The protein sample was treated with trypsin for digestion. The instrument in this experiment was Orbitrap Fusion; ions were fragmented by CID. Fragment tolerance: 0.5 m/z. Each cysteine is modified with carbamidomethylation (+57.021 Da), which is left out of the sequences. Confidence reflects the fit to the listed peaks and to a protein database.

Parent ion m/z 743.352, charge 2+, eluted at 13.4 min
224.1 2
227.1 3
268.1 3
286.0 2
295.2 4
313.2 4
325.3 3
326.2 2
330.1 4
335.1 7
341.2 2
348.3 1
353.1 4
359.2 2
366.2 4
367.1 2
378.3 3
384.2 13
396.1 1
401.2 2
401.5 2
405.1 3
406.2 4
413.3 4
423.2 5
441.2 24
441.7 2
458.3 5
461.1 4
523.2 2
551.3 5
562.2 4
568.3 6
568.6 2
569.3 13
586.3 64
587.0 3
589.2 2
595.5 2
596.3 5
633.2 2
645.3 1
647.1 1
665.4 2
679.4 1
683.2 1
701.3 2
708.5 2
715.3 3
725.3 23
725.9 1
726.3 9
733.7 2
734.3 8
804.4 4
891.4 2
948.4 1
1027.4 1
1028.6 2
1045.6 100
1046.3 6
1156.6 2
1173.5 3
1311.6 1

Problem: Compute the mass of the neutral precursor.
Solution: 1484.689 Da. Working: subtract the proton mass 1.00728 from the m/z, then multiply by 2.

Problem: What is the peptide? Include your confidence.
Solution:
  PGSAQPGSGNATSAQR: high

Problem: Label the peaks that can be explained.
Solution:
295.2	b4-18
313.2	b4
413.3	a5
423.2	b5-18
441.2	b5
523.2	y11(2+)
562.2	y5
734.3	p-18(2+)
804.4	y8
1045.6	y11
1173.5	y12
1311.6	b15

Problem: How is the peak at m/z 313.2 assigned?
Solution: m/z 313.2 corresponds to b4, i.e. the first 4 residues (PGSA), charge 1+.

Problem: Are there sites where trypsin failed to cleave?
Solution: Zero missed sites.